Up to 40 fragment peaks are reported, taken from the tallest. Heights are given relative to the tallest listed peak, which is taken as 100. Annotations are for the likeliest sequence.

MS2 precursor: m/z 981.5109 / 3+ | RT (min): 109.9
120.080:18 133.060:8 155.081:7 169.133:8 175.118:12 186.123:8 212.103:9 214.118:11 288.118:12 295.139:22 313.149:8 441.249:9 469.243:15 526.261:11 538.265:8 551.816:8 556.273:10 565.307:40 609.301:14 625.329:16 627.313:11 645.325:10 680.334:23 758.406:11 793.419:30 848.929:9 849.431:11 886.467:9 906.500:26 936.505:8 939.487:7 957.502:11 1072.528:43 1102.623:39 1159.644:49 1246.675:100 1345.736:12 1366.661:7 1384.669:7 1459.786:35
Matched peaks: 175.118 -> y(1); 565.307 -> y(5); 680.334 -> y(6); 793.419 -> y(7); 906.500 -> y(8); 1102.623 -> y(10); 551.816 -> y(10)++; 1159.644 -> y(11); 1246.675 -> y(12); 1345.736 -> y(13); 1459.786 -> y(14); 645.325 -> b(6); 758.406 -> b(7); 886.467 -> b(8); 957.502 -> b(9); 1072.528 -> b(10); 1384.669 -> b(14); 469.243 -> b(4)-H2O; 556.273 -> b(5)-H2O; 627.313 -> b(6)-H2O; 939.487 -> b(9)-H2O; 1366.661 -> b(14)-H2O; 155.081 -> int(PG); 186.123 -> int(VN-CO); 212.103 -> int(PGG); 214.118 -> int(VN); 313.149 -> int(PGGT); 526.261 -> int(PGGTVN); 120.080 -> immonium F
Top hit: EPFLSALQADPGGTVNVSGPVLLDGGLYR (prob. 0.99)
Modifications: none
Molecular formula: C132H208N34O42
Calculated monoisotopic mass: 2941.5185 Da
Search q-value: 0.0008
Organism: Nitrososphaera viennensis
Measured neutral mass: 2941.511 Da
Residues the ladder does not order: E1-A6, P11-T14, P20-V21, G25-Y28

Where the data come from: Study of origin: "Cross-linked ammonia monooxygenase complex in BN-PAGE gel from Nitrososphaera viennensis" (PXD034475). The biological material was derived from Nitrososphaera viennensis EN76. Sample conditions: strain: EN76; material: membrane protein complex (ammonia monooxygenase band); treatment: DSSO cross-linking; medium: freshwater medium with ammonium chloride and pyruvate, continuous culture; extract: DDM membrane extract, BN-PAGE band 7. For digestion, trypsin was used. Measured on Q Exactive HF (HCD).